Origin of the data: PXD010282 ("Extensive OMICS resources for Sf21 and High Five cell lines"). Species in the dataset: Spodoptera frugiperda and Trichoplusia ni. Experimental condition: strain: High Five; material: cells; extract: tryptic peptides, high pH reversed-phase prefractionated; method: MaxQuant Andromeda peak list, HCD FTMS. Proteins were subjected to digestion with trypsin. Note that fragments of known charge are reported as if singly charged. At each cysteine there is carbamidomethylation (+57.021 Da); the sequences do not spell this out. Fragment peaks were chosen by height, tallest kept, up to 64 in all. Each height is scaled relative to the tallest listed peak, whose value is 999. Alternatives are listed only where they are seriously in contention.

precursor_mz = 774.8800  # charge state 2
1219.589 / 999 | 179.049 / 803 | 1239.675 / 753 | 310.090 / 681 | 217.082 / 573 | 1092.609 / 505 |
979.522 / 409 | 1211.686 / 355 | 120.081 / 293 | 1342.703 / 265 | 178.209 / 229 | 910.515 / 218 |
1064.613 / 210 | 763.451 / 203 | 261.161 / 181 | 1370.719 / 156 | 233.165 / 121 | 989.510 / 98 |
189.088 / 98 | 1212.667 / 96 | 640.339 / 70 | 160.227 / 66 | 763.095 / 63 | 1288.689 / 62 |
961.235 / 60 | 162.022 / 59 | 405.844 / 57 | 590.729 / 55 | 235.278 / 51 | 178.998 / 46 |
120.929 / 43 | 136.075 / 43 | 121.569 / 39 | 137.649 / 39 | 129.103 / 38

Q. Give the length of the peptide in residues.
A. 13 residues in total.

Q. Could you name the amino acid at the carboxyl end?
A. C (cysteine).

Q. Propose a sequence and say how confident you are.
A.
- SELPGRPLELFMC	0.99

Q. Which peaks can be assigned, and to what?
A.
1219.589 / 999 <y10> | 179.049 / 803 <y1> | 1239.675 / 753 <b11> | 310.090 / 681 <y2> | 217.082 / 573 <b2> | 1092.609 / 505 <b10> |
979.522 / 409 <b9> | 1211.686 / 355 <a11> | 120.081 / 293 <immonium F> | 1342.703 / 265 <none> | 178.209 / 229 <none> | 910.515 / 218 <none> |
1064.613 / 210 <a10> | 763.451 / 203 <none> | 261.161 / 181 <internal LF> | 1370.719 / 156 <b12> | 233.165 / 121 <internal LF-CO> | 989.510 / 98 <none> |
189.088 / 98 <a2> | 1212.667 / 96 <none> | 640.339 / 70 <b6> | 160.227 / 66 <none> | 763.095 / 63 <none> | 1288.689 / 62 <none> |
961.235 / 60 <none> | 162.022 / 59 <none> | 405.844 / 57 <none> | 590.729 / 55 <none> | 235.278 / 51 <none> | 178.998 / 46 <none> |
120.929 / 43 <none> | 136.075 / 43 <none> | 121.569 / 39 <none> | 137.649 / 39 <none> | 129.103 / 38 <none>

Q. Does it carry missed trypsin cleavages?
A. None were missed.

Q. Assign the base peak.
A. That peak, m/z 1219.589, is y10: the last 10 residues (PGRPLELFMC), charge 1+.

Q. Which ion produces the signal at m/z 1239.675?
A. The ion b11 accounts for m/z 1239.675: the first 11 residues (SELPGRPLELF), charge 1+.

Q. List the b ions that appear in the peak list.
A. b2, b6, b9, b10, b11 and b12.